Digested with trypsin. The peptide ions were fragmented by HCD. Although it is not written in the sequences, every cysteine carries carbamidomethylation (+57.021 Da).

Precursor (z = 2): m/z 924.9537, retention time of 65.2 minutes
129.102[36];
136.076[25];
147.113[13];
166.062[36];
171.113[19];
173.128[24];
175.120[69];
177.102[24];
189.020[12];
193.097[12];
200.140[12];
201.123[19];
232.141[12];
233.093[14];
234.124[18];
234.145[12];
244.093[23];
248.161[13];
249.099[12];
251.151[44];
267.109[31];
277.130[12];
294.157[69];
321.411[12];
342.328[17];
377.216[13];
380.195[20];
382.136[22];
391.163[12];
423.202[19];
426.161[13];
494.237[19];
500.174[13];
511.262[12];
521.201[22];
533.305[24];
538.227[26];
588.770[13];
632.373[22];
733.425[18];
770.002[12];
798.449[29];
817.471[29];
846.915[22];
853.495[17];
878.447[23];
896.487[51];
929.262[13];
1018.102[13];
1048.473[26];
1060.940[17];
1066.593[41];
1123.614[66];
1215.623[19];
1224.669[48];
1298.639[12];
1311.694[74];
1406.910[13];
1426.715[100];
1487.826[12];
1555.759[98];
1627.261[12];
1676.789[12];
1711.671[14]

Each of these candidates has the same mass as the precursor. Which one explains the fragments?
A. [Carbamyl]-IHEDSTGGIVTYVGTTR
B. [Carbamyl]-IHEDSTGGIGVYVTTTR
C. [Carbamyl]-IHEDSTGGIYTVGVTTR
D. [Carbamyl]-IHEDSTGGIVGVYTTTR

C, that is, [Carbamyl]-IHEDSTGGIYTVGVTTR. Matched b and y ions by option: 14 for A, 13 for B, 16 for C and 13 for D.

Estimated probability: 0.90
Matched peaks:
mz,ion
129.102,a1
136.076,Imm-Y
171.113,int(GI)
173.128,int(TV-CO)
175.120,y1
201.123,int(TV)
249.099,int(HE-H2O)
267.109,int(HE)
294.157,b2
377.216,y3
382.136,int(HED)
423.202,b3
533.305,y5
538.227,b4
632.373,y6
733.425,y7
846.915,y16^2
896.487,y8
1066.593,y10
1123.614,y11
1224.669,y12
1311.694,y13
1426.715,y14
1555.759,y15